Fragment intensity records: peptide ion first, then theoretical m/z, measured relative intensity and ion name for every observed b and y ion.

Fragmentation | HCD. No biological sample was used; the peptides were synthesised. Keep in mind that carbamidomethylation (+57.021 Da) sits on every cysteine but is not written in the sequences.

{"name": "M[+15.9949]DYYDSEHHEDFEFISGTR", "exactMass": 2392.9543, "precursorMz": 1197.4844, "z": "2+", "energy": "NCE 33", "peakList": [[175.1190,69,"y1+"],[263.0696,50,"b2+"],[420.2201,53,"y4+"],[426.1329,48,"b3+"],[737.8391,26,"y12++"],[956.4836,83,"y8+"],[1071.5105,36,"y9+"],[1200.5531,53,"y10+"],[1337.6121,100,"y11+"]]}

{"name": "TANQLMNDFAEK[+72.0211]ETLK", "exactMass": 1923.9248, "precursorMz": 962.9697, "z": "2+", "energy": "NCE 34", "peakList": [[147.1128,28,"y1+"],[173.0921,27,"b2+"],[260.1969,12,"y2+"],[287.1350,28,"b3+"],[361.2445,21,"y3+"],[415.1936,38,"b4+"],[490.2871,23,"y4+"],[528.2776,15,"b5+"],[690.4033,40,"y5+"],[819.4458,32,"y6+"],[890.4829,46,"y7+"],[1037.5514,35,"y8+"],[1152.5782,39,"y9+"],[1266.6212,100,"y10+"],[1397.6617,77,"y11+"],[1510.7457,32,"y12+"]]}

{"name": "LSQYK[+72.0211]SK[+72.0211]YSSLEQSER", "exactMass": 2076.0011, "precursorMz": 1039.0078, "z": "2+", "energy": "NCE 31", "peakList": [[175.1190,21,"y1+"],[201.1234,5,"b2+"],[304.1616,7,"y2+"],[329.1819,33,"b3+"],[391.1936,34,"y3+"],[492.2453,34,"b4+"],[519.2521,25,"y4+"],[648.2947,37,"y5+"],[692.3614,8,"b5+"],[693.3308,7,"y11++"],[761.3788,32,"y6+"],[779.3934,4,"b6+"],[793.3889,4,"y12++"],[848.4108,39,"y7+"],[874.9205,1,"y13++"],[935.4429,80,"y8+"],[938.9498,4,"y14++"],[979.5095,3,"b7+"],[982.4658,1,"y15++"],[1098.5062,78,"y9+"],[1142.5729,6,"b8+"],[1229.6049,2,"b9+"],[1298.6223,47,"y10+"],[1385.6543,100,"y11+"],[1585.7704,17,"y12+"],[1748.8337,7,"y13+"]]}